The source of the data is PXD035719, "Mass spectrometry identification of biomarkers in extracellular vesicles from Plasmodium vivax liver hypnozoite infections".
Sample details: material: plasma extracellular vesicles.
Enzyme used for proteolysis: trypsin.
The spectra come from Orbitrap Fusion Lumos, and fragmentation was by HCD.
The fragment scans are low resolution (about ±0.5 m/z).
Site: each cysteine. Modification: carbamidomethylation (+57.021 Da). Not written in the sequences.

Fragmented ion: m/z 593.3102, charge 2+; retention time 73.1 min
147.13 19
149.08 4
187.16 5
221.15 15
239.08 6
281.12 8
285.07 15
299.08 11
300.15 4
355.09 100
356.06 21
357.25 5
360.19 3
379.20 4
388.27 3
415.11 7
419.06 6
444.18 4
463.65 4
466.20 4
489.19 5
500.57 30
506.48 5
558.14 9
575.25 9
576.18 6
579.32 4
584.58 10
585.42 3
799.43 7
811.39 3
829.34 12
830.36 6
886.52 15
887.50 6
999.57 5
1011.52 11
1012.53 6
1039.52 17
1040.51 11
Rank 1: not identified
Neutral mass: 1184.606 Da